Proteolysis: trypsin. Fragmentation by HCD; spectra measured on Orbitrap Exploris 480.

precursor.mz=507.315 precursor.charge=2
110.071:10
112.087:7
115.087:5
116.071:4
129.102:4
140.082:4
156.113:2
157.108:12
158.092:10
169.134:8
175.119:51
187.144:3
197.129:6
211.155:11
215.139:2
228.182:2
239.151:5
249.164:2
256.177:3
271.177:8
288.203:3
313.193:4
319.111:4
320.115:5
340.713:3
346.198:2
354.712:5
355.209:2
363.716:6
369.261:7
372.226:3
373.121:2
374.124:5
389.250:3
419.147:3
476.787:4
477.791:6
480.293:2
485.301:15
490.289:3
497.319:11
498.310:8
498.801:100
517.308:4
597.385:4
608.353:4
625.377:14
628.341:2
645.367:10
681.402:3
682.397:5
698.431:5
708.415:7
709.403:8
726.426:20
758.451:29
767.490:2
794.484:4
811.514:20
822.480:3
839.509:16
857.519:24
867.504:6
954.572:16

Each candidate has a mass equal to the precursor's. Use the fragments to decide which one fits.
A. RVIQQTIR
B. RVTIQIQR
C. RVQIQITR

A: RVIQQTIR.

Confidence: almost certain
Fragment annotation:
mz,ion
175.12,y1
288.20,y2
389.25,y3
517.31,y4
645.37,y5
758.45,y6
857.52,y7
256.18,b2
369.26,b3
497.32,b4
249.16,b4++
625.38,b5
313.19,b5++
726.43,b6
363.72,b6++
839.51,b7
157.11,y1-H2O
158.09,y1-NH3
271.18,y2-NH3
372.23,y3-NH3
628.34,y5-NH3
239.15,b2-NH3
480.29,b4-NH3
608.35,b5-NH3
708.42,b6-H2O
709.40,b6-NH3
354.71,b6-H2O++
822.48,b7-NH3
228.18,a2
597.39,a5
698.43,a6
811.51,a7
498.31,prec-H2O++
498.80,prec-NH3++
187.14,internal TI-CO
197.13,internal TI-H2O
215.14,internal TI
112.09,Imm-R-NH3